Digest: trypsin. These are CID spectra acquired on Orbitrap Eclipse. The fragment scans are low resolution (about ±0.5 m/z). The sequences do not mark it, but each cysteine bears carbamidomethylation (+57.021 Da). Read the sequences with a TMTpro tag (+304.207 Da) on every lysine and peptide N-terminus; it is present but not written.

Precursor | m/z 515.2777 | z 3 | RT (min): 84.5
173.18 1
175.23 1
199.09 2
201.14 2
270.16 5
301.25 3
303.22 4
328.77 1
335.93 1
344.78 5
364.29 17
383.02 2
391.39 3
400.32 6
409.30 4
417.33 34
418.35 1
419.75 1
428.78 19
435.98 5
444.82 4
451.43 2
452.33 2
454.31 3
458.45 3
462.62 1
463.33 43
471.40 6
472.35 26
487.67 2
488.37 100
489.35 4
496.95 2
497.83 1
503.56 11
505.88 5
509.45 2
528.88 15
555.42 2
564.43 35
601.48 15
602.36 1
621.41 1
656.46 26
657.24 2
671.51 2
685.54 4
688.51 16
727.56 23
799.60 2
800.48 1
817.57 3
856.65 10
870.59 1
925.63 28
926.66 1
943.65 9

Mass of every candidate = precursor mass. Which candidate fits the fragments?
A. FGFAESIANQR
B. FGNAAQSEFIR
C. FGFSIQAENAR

A
Count of matched b and y ions: 17 for A, 4 for B and 9 for C.

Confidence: confident, 99%
Assigned peaks: [(301.25, "y5++"), (303.22, "y2+"), (344.78, "y6++"), (364.29, "b4++"), (409.30, "y7++"), (417.33, "y3+"), (418.35, "y3+ isotope"), (428.78, "b5++"), (435.98, "y8-H2O++"), (444.82, "y8++"), (463.33, "b6-H2O++"), (471.40, "y4-NH3+"), (472.35, "b6++"), (488.37, "y4+"), (489.35, "y4+ isotope"), (528.88, "b7++"), (555.42, "b8-H2O++"), (564.43, "b8++"), (601.48, "y5+"), (602.36, "y5+ isotope"), (656.46, "b3+"), (685.54, "b10++"), (688.51, "y6+"), (727.56, "b4+"), (799.60, "y7-H2O+"), (800.48, "y7-H2O+ isotope"), (817.57, "y7+"), (856.65, "b5+"), (925.63, "b6-H2O+"), (926.66, "b6-H2O+ isotope"), (943.65, "b6+")]